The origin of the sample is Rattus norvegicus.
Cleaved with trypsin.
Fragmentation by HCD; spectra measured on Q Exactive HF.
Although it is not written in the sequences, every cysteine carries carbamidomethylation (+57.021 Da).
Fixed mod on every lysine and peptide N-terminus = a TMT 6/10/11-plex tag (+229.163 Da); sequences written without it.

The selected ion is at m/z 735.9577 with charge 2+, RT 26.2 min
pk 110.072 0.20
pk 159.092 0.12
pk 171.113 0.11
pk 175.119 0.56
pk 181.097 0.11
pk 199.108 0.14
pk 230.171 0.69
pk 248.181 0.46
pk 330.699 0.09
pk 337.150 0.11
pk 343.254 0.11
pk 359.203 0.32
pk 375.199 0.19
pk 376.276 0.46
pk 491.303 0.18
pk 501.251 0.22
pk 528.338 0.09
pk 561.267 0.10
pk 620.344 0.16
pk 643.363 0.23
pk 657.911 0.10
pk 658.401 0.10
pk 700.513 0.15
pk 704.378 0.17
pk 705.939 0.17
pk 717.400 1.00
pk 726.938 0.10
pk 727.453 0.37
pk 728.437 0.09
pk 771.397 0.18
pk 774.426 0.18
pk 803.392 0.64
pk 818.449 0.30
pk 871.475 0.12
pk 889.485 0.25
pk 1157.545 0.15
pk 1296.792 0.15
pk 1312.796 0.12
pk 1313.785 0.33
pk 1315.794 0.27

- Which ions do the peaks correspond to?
  175.119 (y1), 375.199 (y3), 561.267 (y5), 771.397 (y7), 343.254 (b1), 700.513 (b2), 1296.792 (b8), 230.171 (cleaved tag)

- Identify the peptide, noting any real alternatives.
  - LKPLGEAER (high)

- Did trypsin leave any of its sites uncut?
  No site was missed.